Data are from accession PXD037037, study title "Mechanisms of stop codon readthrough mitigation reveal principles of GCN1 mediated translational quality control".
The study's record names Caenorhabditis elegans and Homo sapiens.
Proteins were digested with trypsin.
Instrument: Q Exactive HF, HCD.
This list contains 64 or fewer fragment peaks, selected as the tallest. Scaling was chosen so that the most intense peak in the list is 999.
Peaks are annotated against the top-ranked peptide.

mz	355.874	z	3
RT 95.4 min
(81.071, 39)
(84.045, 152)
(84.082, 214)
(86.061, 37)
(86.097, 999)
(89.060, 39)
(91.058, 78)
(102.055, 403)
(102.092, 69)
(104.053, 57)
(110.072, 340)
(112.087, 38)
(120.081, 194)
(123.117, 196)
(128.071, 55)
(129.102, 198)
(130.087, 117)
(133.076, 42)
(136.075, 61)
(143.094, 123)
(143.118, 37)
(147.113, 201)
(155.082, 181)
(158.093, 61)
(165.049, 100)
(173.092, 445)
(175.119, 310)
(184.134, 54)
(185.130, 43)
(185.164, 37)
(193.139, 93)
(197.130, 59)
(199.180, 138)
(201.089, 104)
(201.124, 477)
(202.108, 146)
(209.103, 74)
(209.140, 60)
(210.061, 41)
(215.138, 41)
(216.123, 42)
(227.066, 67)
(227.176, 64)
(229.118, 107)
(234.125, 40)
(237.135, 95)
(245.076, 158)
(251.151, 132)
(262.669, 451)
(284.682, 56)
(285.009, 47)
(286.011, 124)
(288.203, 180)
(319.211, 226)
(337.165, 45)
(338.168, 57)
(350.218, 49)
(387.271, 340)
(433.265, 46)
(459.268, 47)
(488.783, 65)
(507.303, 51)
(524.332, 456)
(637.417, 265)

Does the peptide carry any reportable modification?
No, none.

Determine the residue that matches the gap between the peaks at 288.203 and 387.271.
The two peaks differ by 99.068; this matches valine (V), residue mass 99.068.

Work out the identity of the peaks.
m/z 175.119: y1
m/z 288.203: y2
m/z 387.271: y3
m/z 524.332: y4
m/z 262.669: y4^2+
m/z 637.417: y5
m/z 319.211: y5^2+
m/z 433.265: y7^2+
m/z 201.089: b2
m/z 158.093: y1-NH3
m/z 507.303: y4-NH3
m/z 488.783: y8-H2O^2+
m/z 173.092: a2
m/z 199.180: IL-CO internal
m/z 201.124: DI-CO internal
m/z 209.140: HV-CO internal
m/z 227.066: ED-H2O internal
m/z 227.176: IL internal
m/z 229.118: DI internal
m/z 237.135: HV internal
m/z 245.076: ED internal
m/z 251.151: LH internal
m/z 350.218: LHV internal
m/z 84.045: imm E-H2O
m/z 86.097: imm L/I
m/z 102.055: imm E
m/z 110.072: imm H
m/z 112.087: imm R-NH3

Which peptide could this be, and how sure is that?
AEDILHVLR (0.99)

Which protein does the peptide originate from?
CRAL-TRIO domain-containing protein (unc-73, O61528, Caenorhabditis elegans), residues 12 to 20.

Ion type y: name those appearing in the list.
y1, y2, y3, y4, y5 and y7.

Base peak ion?
m/z 86.097, ion imm L/I, the immonium ion of leucine or isoleucine.

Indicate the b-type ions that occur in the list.
b2.